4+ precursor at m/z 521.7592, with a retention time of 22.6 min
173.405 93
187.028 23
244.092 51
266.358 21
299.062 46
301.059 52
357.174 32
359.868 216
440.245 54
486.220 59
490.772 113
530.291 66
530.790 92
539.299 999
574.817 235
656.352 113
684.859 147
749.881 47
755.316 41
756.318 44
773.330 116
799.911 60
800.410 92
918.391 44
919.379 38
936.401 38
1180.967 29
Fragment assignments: 440.245 y7++, 490.772 y8++ +T, 539.299 y9++ +P, 359.868 y9+++, 574.817 y10++ +A, 656.352 y11++ +Y, 684.859 y12++ +G, 799.911 y14++ +TE, 244.092 b2+ +NE, 357.174 b3+ +L, 486.220 b4+ +E, 773.330 b7+ +TEG, 936.401 b8+ +Y, 530.291 y9-H2O++, 530.790 y9-NH3++, 755.316 b7-H2O+, 918.391 b8-H2O+, 800.410 y14++ 13C
Interpretation: NELETEGYAPTVSHQRPR (confidence 0.99)
PTMs: none | Taxon: Ferrimicrobium acidiphilum | Neutral mass: 2083.008 Da | Order not shown by the fragments: N1-E2, T5-E6, V12-R18

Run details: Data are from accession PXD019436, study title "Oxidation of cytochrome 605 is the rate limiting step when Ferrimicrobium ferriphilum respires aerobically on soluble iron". Sample origin: Ferrimicrobium acidiphilum DSM 19497. Conditions of this sample: strain: DSM 19497; material: cells. Proteins were digested with trypsin. MS/MS on Orbitrap Fusion, fragmentation by HCD.